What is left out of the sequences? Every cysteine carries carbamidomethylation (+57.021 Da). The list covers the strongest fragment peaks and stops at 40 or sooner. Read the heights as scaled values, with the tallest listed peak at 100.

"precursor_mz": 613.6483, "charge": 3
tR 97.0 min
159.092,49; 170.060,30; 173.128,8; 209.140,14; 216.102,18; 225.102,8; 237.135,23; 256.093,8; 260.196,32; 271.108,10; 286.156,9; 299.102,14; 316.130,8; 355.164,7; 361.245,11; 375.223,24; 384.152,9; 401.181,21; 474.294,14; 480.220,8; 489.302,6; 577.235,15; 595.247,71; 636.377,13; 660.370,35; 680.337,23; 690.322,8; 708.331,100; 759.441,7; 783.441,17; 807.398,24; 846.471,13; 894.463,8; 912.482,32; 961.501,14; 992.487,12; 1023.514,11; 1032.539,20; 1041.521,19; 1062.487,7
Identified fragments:
260.196 → y2
375.223 → y3
474.294 → y4
660.370 → y5
759.441 → y6
846.471 → y7
961.501 → y8
1032.539 → y9
237.135 → b2
480.220 → b5
595.247 → b6
708.331 → b7
807.398 → b8
577.235 → b6-H2O
690.322 → b7-H2O
1062.487 → b11-H2O
209.140 → a2
680.337 → a7
286.156 → internal VW
401.181 → internal WVD
159.092 → imm(W)
Candidate: HVGADDLVADSVWVDIK, probability 99%
Elemental formula: C82H127N21O27
Calculated monoisotopic mass: 1837.9210 Da
Bond coverage: 12 of 16
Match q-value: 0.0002
Specificity: one end was not made by the enzyme
Stretches of unproven order: H1-V2, G3-D5, I16-K17

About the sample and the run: Origin (species): Salmo salar. Sample details: material: blood plasma. Proteolytic enzyme: trypsin. Source instrument: Q Exactive.